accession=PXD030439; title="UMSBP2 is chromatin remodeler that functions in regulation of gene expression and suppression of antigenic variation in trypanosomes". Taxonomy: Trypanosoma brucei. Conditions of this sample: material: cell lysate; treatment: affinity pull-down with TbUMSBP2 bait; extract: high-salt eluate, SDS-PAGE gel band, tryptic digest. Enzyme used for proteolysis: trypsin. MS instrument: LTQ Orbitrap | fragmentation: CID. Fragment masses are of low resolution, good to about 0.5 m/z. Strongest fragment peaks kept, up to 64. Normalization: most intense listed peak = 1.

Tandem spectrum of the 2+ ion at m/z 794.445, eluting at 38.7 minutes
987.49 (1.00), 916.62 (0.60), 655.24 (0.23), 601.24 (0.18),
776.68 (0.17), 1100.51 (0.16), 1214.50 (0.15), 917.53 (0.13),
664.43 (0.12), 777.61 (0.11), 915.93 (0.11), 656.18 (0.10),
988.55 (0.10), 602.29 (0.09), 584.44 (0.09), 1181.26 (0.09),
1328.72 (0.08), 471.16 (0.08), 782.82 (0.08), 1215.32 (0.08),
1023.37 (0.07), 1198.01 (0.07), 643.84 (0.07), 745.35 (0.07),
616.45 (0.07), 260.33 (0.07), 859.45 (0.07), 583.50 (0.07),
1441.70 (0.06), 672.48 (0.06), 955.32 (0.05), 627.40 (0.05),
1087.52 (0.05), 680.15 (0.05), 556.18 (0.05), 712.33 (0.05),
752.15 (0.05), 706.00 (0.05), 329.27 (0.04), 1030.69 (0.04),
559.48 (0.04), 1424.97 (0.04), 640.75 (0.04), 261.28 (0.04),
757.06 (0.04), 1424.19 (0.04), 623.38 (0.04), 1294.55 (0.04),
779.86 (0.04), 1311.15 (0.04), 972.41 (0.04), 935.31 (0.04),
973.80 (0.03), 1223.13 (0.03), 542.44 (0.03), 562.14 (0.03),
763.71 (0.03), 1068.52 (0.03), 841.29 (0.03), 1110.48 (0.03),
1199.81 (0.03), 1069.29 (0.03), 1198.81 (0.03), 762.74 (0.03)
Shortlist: {"FLLNIAGNEDGAILK": "99%"}
Theoretical neutral mass: 1586.8668 Da
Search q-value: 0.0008
Protein's organism: Trypanosoma brucei
Observed mass: 1586.875 Da
Order not fixed by the main ion series: F1-L2, G11-I13
Ions assigned:
987.49 (1.00) = y10, 916.62 (0.60) = y9, 655.24 (0.23) = b6-NH3, 601.24 (0.18) = b5,
776.68 (0.17) = ?, 1100.51 (0.16) = y11, 1214.50 (0.15) = y12, 917.53 (0.13) = y9 iso1,
664.43 (0.12) = y13++, 777.61 (0.11) = ?, 915.93 (0.11) = ?, 656.18 (0.10) = b6-NH3 iso1,
988.55 (0.10) = y10 iso1, 602.29 (0.09) = b5 iso1, 584.44 (0.09) = b5-NH3, 1181.26 (0.09) = ?,
1328.72 (0.08) = b13, 471.16 (0.08) = b4-NH3, 782.82 (0.08) = ?, 1215.32 (0.08) = y12 iso1,
1023.37 (0.07) = ?, 1198.01 (0.07) = ?, 643.84 (0.07) = ?, 745.35 (0.07) = y7,
616.45 (0.07) = y6, 260.33 (0.07) = y2, 859.45 (0.07) = y8, 583.50 (0.07) = b5-H2O,
1441.70 (0.06) = b14, 672.48 (0.06) = b6, 955.32 (0.05) = b9-NH3, 627.40 (0.05) = ?,
1087.52 (0.05) = b10, 680.15 (0.05) = ?, 556.18 (0.05) = ?, 712.33 (0.05) = b7-NH3,
752.15 (0.05) = ?, 706.00 (0.05) = ?, 329.27 (0.04) = ?, 1030.69 (0.04) = ?,
559.48 (0.04) = ?, 1424.97 (0.04) = ?, 640.75 (0.04) = ?, 261.28 (0.04) = ?,
757.06 (0.04) = ?, 1424.19 (0.04) = ?, 623.38 (0.04) = ?, 1294.55 (0.04) = ?,
779.86 (0.04) = ?, 1311.15 (0.04) = ?, 972.41 (0.04) = b9, 935.31 (0.04) = ?,
973.80 (0.03) = ?, 1223.13 (0.03) = ?, 542.44 (0.03) = ?, 562.14 (0.03) = ?,
763.71 (0.03) = ?, 1068.52 (0.03) = ?, 841.29 (0.03) = y8-H2O, 1110.48 (0.03) = ?,
1199.81 (0.03) = ?, 1069.29 (0.03) = ?, 1198.81 (0.03) = ?, 762.74 (0.03) = ?